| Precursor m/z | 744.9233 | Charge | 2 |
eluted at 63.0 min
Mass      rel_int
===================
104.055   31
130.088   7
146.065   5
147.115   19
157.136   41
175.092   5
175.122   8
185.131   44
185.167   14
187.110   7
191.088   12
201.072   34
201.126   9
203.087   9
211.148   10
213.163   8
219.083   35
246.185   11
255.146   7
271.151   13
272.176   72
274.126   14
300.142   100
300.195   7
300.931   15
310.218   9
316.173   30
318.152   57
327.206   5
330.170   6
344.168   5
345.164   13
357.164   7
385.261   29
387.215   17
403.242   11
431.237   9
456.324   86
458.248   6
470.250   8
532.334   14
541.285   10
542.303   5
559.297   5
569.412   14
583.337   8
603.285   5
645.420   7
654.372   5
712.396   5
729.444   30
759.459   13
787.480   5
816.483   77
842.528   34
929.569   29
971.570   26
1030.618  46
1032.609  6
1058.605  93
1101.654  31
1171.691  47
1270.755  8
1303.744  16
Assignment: MSVLSELC[Carbamidomethyl]LPLVK - firm, 99%
Modified residues: carbamidomethylation on C8; Molecular formula: C66H117N15O19S2; Theoretical neutral mass: 1487.8092 Da; Precursor error: +15.4 ppm; Backbone bonds with an ion: 10 of 12; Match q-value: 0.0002; Protein match: Ribosomal RNA small subunit methyltransferase G (rsmG, A0A2R8A419); Measured neutral mass: 1487.832 Da; Order not shown by the fragments: M1-S2, P10-L11
Marked peaks: y1 147.115; y2 246.185; y4 456.324; y5 569.412; y6 729.444; y7 842.528; y8 971.570; y9 1058.605; y10 1171.691; y11 1270.755; b2 219.083; b3 318.152; b4 431.237; y1-NH3 130.088; b2-H2O 201.072; b3-H2O 300.142; a2 191.088; a4 403.242; int(VL-CO) 185.167; int(SV) 187.110; int(LS) 201.126; int(LP) 211.148; int(VL) 213.163; int(LC[Carbamidomethyl]) 274.126; int(SVL) 300.195; int(PLV) 310.218; int(LSE) 330.170; imm(M) 104.055
Looks chimeric with: AIMAATLGNLFIPR, charge 2, m/z 744.43; its peaks: y1 175.122; b2 185.131; y2 272.176; b3 316.173; y3 385.261; b5 458.248; y4 532.334; b6 559.297; y5 645.420; y6 759.459; y7 816.483; y8 929.569; y9 1030.618; y10 1101.654; y12 1303.744

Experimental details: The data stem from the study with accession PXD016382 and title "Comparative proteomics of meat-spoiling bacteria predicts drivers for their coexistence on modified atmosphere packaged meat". Sample conditions: material: bacterial cells; medium: meat simulation medium; time: exponential growth phase. Protease: trypsin. Spectra from Q Exactive HF-X, fragmentation method HCD.